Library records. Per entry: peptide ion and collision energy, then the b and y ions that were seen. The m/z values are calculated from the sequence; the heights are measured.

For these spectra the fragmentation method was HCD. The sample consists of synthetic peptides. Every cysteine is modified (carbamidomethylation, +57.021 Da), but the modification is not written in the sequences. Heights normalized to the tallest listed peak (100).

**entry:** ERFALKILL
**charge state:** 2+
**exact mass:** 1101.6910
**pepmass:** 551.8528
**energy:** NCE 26
 ProductMz Height (%) assignment
  132.1019          4         y1
  245.1860         48         y2
  286.1510          3         b2
  358.2700          4         y3
  373.2214         10      b6 2+
  429.7634        100      b7 2+
  486.3055         98      b8 2+
  487.3315         12      y8 2+
  504.2565          5         b4
  617.3406         32         b5
  745.4355         54         b6
  858.5196         58         b7

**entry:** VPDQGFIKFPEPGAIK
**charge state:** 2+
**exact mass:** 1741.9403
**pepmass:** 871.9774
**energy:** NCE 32
 ProductMz Height (%) assignment
  147.1128         20         y1
  197.1284         10         b2
  260.1969         17         y2
  312.1554         14         b3
  331.2340          5         y3
  388.2554          5         y4
  440.2140         12         b4
  485.3082        100         y5
  497.2354          4         b5
  565.3057          6     b10 2+
  614.3508          3         y6
  644.3038         12         b6
  711.4036         45         y7
  716.4034         21     y13 2+
  742.3826         13     b14 2+
  757.3879         16         b7
  773.9169          8     y14 2+
  798.9247          9     b15 2+
  822.4432         68     y15 2+
  858.4720         36         y8
  885.4828          9         b8
  986.5670         35         y9
 1032.5513         14         b9
 1099.6510         20        y10
 1246.7194          6        y11
 1258.6466         25        b11
 1303.7408         15        y12
 1431.7994          5        y13
 1483.7579          7        b14
 1546.8264          8        y14
 1596.8420          3        b15

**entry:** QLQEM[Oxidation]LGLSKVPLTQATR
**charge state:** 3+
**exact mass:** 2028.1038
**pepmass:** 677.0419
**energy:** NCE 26
 ProductMz Height (%) assignment
  175.1190          1         y1
  242.1499          7         b2
  393.7271         27      y7 2+
  443.2613          2      y8 2+
  507.3087          2      y9 2+
  550.8248          5     y10 2+
  576.3100         12         y5
  607.3668          1     y11 2+
  622.3394          8     b11 2+
  635.8775         17     y12 2+
  689.3940          6         y6
  692.4196          9     y13 2+
  765.9373          8     y14 2+
  786.4468        100         y7
  830.4586         19     y15 2+
  885.5153         13         y8
  894.4879         29     y16 2+
  929.4761          2         b8
  951.0298          2     y17 2+
 1016.5081          2         b9
 1100.6422          2        y10

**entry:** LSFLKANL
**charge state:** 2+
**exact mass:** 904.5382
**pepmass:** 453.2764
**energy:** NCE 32
 ProductMz Height (%) assignment
  132.1019         19         y1
  201.1234         67         b2
  246.1448          4         y2
  317.1819          5         y3
  348.1918         30         b3
  353.2183          5      y6 2+
  445.2769        100         y4
  558.3610         67         y5
  660.4079         14         b6
  705.4294         67         y6
  774.4509         17         b7
  792.4614         70         y7

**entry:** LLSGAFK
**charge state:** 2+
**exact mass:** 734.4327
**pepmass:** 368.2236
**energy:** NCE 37
 ProductMz Height (%) assignment
  147.1128        100         y1
  227.1754         12         b2
  294.1812        100         y2
  365.2183         19         y3
  422.2398         23         y4
  509.2718         65         y5
  622.3559         16         y6

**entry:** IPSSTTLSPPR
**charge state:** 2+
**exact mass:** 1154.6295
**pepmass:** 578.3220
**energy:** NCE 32
 ProductMz Height (%) assignment
  175.1190          3         y1
  211.1441          8         b2
  272.1717          2         y2
  298.1761          4         b3
  369.2245         17         y3
  385.2082          3         b4
  456.2565         21         y4
  521.7800        100     y10 2+
  569.3406         16         y5
  587.3035          2         b6
  670.3882         22         y6
  771.4359         22         y7
  858.4680         31         y8
  945.5000         57         y9
 1042.5527         19        y10

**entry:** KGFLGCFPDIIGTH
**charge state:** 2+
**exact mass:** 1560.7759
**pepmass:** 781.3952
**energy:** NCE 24
 ProductMz Height (%) assignment
  156.0768        100         y1
  186.1237          3         b2
  257.1244         22         y2
  314.1459         66         y3
  333.1921          5         b3
  427.2299         21         y4
  446.2762         18         b4
  503.2976          6         b5
  540.3140         30         y5
  568.2839          5     b10 2+
  615.3028          3     y11 2+
  624.8259          3     b11 2+
  653.3367          5     b12 2+
  663.3283         11         b6
  688.8370          3     y12 2+
  703.8605          5     b13 2+
  717.3477          8     y13 2+
  752.3937         23         y7
  810.3967         19         b7
  899.4622         13         y8
 1022.4764         31         b9
 1059.4928          8         y9
 1116.5143         18        y10
 1135.5604         19        b10
 1229.5983          5        y11
 1248.6445         28        b11
 1305.6660          7        b12
 1406.7137         23        b13
 1433.6882          4        y13